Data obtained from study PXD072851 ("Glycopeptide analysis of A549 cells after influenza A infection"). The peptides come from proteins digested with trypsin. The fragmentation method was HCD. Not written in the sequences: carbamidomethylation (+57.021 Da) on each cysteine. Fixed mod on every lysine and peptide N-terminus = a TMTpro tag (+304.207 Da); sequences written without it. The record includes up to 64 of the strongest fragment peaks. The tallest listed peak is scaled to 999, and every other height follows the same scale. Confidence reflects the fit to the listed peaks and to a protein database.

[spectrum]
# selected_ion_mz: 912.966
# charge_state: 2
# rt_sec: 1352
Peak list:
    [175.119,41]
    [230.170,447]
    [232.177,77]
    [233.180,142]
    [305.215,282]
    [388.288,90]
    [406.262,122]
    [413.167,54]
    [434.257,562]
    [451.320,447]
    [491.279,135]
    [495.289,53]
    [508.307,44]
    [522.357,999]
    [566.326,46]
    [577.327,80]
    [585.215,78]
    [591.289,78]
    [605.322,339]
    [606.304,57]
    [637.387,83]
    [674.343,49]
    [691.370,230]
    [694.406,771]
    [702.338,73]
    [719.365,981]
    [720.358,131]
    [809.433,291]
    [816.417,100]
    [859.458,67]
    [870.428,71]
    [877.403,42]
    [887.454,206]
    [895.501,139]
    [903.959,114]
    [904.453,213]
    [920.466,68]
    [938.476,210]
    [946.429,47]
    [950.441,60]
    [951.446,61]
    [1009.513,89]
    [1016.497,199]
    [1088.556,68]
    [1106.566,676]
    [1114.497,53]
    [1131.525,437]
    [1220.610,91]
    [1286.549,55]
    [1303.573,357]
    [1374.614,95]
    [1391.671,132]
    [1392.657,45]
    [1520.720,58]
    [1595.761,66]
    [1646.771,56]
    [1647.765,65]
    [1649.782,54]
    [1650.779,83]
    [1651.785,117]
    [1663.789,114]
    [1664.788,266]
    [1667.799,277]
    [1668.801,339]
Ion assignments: [(451.320, "y1"), (522.357, "y2"), (637.387, "y3"), (694.406, "y4"), (809.433, "y5"), (938.476, "y6"), (1009.513, "y7"), (1106.566, "y8"), (1220.610, "y9"), (1391.671, "y11"), (434.257, "b1"), (491.279, "b2"), (605.322, "b3"), (719.365, "b4"), (816.417, "b5"), (887.454, "b6"), (1016.497, "b7"), (1131.525, "b8"), (1303.573, "b10"), (1374.614, "b11"), (920.466, "y6-H2O"), (1088.556, "y8-H2O"), (702.338, "b4-NH3"), (870.428, "b6-NH3"), (1114.497, "b8-NH3"), (1286.549, "b10-NH3"), (406.262, "a1"), (577.327, "a3"), (691.370, "a4"), (859.458, "a6"), (903.959, "p-H2O++"), (904.453, "p-NH3++"), (413.167, "int. PAEN[Deamidated]"), (585.215, "int. PAEN[Deamidated]GD"), (305.215, "whole tag")]
Top hit: EGNNPAEN[Deamidated]GDAK [99%]
Mods: deamidation on N8; Elemental formula: C63[13C]14H123N17[15N]4O29; Monoisotopic mass: 1823.9147 Da; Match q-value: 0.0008; Protein match: Non-histone chromosomal protein HMG-17 (HMGN2, P05204); Position in protein: 65-76; Taxon: Homo sapiens; Precursor neutral mass: 1823.917 Da; Order taken from the database: none